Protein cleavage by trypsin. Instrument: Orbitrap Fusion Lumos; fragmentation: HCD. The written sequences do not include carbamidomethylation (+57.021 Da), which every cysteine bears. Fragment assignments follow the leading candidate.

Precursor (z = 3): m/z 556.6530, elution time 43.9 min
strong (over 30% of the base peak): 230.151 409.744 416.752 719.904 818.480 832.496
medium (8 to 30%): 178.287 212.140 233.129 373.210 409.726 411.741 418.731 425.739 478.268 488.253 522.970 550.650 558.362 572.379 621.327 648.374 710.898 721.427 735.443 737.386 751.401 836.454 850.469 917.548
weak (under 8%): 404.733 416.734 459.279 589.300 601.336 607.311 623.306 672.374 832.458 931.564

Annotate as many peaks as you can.
| m/z | ion |
|---|---|
| 558.362 | y6 |
| 721.427 | y7 +Y |
| 818.480 | y8 +P |
| 409.744 | y8^2 |
| 917.548 | y9 +V |
| 459.279 | y9^2 |
| 648.374 | y12^2 +SYK |
| 719.904 | y13^2 +E(+14.02) |
| 522.970 | y14^3 +K |
| 230.151 | b2 +TK |
| 373.210 | b3 +E(+14.02) |
| 623.306 | b5 +SY |
| 751.401 | b6 +K |
| 850.469 | b7 +V |
| 425.739 | b7^2 |
| 710.898 | y13-H2O^2 |
| 212.140 | b2-H2O |
| 832.458 | b7-H2O |
| 416.734 | b7-H2O^2 |
| 550.650 | p-H2O^3 |
| 478.268 | internal SYKV |
| 488.253 | internal PYGAV |
| 601.336 | internal PYGAVL |

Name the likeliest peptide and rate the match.
TKE(+14.02)SYKVPYGAVLAK
Posterior probability: 90%